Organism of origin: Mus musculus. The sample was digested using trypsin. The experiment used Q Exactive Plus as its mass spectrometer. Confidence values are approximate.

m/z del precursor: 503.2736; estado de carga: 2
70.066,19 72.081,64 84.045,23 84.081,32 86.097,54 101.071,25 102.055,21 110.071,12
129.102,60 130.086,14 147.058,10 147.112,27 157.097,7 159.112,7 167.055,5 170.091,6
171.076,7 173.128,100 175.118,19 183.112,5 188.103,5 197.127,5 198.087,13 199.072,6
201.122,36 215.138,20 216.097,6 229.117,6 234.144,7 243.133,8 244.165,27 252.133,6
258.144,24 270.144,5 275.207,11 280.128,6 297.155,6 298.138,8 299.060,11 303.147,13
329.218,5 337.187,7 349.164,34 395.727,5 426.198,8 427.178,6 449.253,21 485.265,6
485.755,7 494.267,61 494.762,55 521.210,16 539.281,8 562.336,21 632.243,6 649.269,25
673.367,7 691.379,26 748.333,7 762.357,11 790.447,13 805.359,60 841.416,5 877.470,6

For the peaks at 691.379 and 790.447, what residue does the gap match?
The gap comes to 99.068. The residue that fits is valine (V), residue mass 99.068.

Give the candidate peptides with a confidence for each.
QSVELC[Propionamide]KK
Assignment confidence: 0.90
Could also be: none found

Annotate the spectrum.
147.112 [y1] | 275.207 [y2] | 449.253 [y3] | 562.336 [y4] | 691.379 [y5] | 790.447 [y6] | 395.727 [y6²⁺] | 877.470 [y7] | 216.097 [b2] | 129.102 [y1-H2O] | 130.086 [y1-NH3] | 673.367 [y5-H2O] | 337.187 [y5-H2O²⁺] | 198.087 [b2-H2O] | 199.072 [b2-NH3] | 297.155 [b3-H2O] | 298.138 [b3-NH3] | 426.198 [b4-H2O] | 427.178 [b4-NH3] | 539.281 [b5-H2O] | 841.416 [b7-H2O] | 101.071 [a1] | 188.103 [a2] | 494.267 [parent-H2O²⁺] | 494.762 [parent-NH3²⁺] | 201.122 [internal VE-CO] | 215.138 [internal EL-CO] | 229.117 [internal VE] | 243.133 [internal EL] | 303.147 [internal C[Propionamide]K] | 72.081 [imm(V)] | 84.045 [imm(E-H2O)] | 84.081 [imm(K-NH3)] | 86.097 [imm(L/I)] | 102.055 [imm(E)]